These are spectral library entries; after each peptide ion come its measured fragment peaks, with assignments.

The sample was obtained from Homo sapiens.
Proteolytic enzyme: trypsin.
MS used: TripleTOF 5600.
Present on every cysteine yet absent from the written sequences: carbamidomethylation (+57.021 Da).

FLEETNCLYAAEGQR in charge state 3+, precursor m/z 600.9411
86.097   38 "imm. L/I"
120.080   23 "imm. F"
133.046   14
136.073   27 "imm. Y"
136.082   18
143.117   14
175.117   27 "y1"
186.087   16
195.081   11
199.068   11
201.124   14
217.089   11
233.163   21 "a2"
235.116   11
242.148   14
261.163   23 "b2"
286.146   19 "y2-NH3"
312.160   26
330.170   24
343.171   13 "y3-NH3"
360.194   30 "y3"
360.211   14
376.185   16
396.134   13
404.225   33
430.272   19
489.219   15
489.253   16
517.301   14
523.242   12
543.257   18 "y5-NH3"
559.300   11
559.333   16
560.273   48 "y5"
560.313   16
569.260   13
569.334   11
630.393   16
631.315   85 "y6"
658.372   27
658.403   27
718.390   25
734.343   11 "b6"
773.373   21
773.420   57
773.454   16
794.334   18
794.379   100 "y7"
803.357   11
817.440   38
831.474   27
872.466   27
872.496   59
888.467   25
888.500   25
894.329   13
894.365   21 "b7"
907.466   23 "y8"
1003.517   11
1007.474   16
1030.570   14
Assignment confidence: 99%